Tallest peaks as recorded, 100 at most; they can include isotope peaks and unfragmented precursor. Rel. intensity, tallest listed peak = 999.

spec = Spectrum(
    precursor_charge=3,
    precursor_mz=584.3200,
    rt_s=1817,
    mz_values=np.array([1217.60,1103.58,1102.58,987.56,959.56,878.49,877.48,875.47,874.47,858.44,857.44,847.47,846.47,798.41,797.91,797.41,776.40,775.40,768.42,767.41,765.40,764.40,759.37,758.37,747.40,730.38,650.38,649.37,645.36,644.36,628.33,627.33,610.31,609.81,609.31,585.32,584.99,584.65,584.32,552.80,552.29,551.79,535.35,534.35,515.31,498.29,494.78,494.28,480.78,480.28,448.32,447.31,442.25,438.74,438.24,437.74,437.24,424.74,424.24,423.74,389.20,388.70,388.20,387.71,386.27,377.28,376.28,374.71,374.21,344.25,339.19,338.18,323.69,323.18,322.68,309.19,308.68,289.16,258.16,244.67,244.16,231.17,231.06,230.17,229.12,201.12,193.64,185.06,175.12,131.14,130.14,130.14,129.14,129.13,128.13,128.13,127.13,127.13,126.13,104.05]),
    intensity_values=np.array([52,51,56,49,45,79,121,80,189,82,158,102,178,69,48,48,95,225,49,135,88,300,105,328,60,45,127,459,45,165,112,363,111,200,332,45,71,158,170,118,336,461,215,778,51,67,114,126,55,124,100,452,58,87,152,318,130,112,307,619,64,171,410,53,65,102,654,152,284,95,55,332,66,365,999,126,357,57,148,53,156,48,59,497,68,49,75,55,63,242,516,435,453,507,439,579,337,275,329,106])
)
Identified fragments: 104.05: Imm-M, 126.13: reporter ion, 127.13: reporter ion, 127.13: reporter ion, 128.13: reporter ion, 128.13: reporter ion, 129.13: reporter ion, 129.14: reporter ion, 130.14: reporter ion, 130.14: reporter ion, 131.14: reporter ion, 193.64: b1(2+), 201.12: internal LD-CO, 229.12: internal LD, 230.17: tag ion, 231.06: internal DD, 231.17: tag ion M+1, 258.16: b2(2+), 322.68: b3(2+), 323.18: b3(2+) M+1, 323.69: b3(2+) M+2, 376.28: y1, 377.28: y1 M+1, 386.27: b1, 388.20: b4(2+), 388.70: b4(2+) M+1, 389.20: b4(2+) M+2, 437.74: b5(2+), 438.24: b5(2+) M+1, 438.74: b5(2+) M+2, 447.31: y2, 448.32: y2 M+1, 494.28: b6(2+), 494.78: b6(2+) M+1, 498.29: b2-NH3, 515.31: b2, 534.35: y3, 535.35: y3 M+1, 551.79: b7(2+), 552.29: b7(2+) M+1, 552.80: b7(2+) M+2, 584.32: p(3+), 584.65: p(3+) M+1, 584.99: p(3+) M+2, 585.32: p(3+) M+3, 609.31: b8(2+), 609.81: b8(2+) M+1, 610.31: b8(2+) M+2, 627.33: b3-NH3, 628.33: b3-NH3 M+1, 644.36: b3, 645.36: b3 M+1, 649.37: y4, 650.38: y4 M+1, 747.40: a4, 758.37: b4-NH3, 759.37: b4-NH3 M+1, 764.40: y5, 765.40: y5 M+1, 775.40: b4, 776.40: b4 M+1, 846.47: a5, 847.47: a5 M+1, 857.44: b5-NH3, 858.44: b5-NH3 M+1, 874.47: b5, 875.47: b5 M+1, 877.48: y6, 878.49: y6 M+1, 959.56: a6, 987.56: b6, 1102.58: b7, 1103.58: b7 M+1, 1217.60: b8
Peptide matches: {"[TMT6plex]-REEMVLDDSAK[TMT6plex]": "99%"}
Mods: a TMT 6/10/11-plex tag on the N-terminus and a TMT 6/10/11-plex tag on K11
Formula: C68[13C]8H129N17[15N]2O25S
Matched intensity: 82%
From protein: Sarcoplasmic/endoplasmic reticulum calcium ATPase 1 (Atp2a1, Q8R429)
Species: Mus musculus
Order not fixed by the main ion series: none

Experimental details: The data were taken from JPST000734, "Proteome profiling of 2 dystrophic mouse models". The origin of the sample is Mus musculus. Sample details: strain: C57BL/6 background; material: tibialis anterior muscle; health: mixed: healthy and Duchenne muscular dystrophy models; multiplexed genotypes: wild type, mdx, mdx52 (3 mice each); fraction: IEF fraction 33. For digestion, trypsin was used. How were the spectra acquired? On Q Exactive, using HCD.